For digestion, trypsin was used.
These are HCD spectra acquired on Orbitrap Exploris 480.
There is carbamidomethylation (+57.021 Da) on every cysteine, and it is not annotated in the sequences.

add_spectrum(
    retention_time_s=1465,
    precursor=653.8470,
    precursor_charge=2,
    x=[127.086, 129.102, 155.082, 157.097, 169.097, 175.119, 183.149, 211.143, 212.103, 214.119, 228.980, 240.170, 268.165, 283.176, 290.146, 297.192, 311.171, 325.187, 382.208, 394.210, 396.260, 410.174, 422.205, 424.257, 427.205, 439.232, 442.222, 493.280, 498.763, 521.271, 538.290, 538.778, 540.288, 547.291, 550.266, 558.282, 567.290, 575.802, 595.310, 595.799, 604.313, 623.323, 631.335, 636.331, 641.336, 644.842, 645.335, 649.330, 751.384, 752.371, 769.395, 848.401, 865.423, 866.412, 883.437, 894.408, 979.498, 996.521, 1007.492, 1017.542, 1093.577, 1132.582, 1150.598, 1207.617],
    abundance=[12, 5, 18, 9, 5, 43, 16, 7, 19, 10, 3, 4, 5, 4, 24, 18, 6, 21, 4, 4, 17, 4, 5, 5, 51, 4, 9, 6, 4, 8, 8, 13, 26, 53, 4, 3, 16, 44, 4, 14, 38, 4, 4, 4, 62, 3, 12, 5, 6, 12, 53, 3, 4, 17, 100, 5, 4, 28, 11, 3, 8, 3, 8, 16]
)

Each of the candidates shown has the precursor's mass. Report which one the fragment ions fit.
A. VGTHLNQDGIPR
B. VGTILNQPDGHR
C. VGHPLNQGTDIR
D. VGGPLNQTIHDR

D.

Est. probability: 99%
Assignments:
- 883.437: y7
- 641.336: y5
- 769.395: y6
- 547.291: y9^2+
- 427.205: y3
- 575.802: y10^2+
- 175.119: y1
- 604.313: y11^2+
- 996.521: y8
- 540.288: y4
- 290.146: y2
- 325.187: PLN internal
- 212.103: GGP internal
- 155.082: GP internal
- 866.412: y7-NH3
- 396.260: a5
- 183.149: PL-CO internal
- 1207.617: y11
- 567.290: y10-NH3^2+
- 595.799: y11-NH3^2+
- 538.778: y9-NH3^2+
- 645.335: prec-NH3^2+
- 127.086: GP-CO internal
- 752.371: y6-NH3
- 214.119: b3
- 442.222: y7^2+
- 157.097: b2
- 521.271: b6-NH3
- 1093.577: y9
- 1150.598: y10
- 211.143: PL internal
- 311.171: b4
- 751.384: y6-H2O
- 129.102: a2
- 424.257: b5
- 268.165: GPL internal
- 649.330: b7-NH3
- 498.763: y8^2+
- 979.498: y8-NH3
- 623.323: y5-H2O
- 382.208: GPLN internal
- 865.423: y7-H2O
- 595.310: y11-H2O^2+
- 410.174: y3-NH3
- 283.176: a4
- 1132.582: b11
- 644.842: prec-H2O^2+
- 1017.542: b10
- 558.282: b11-NH3^2+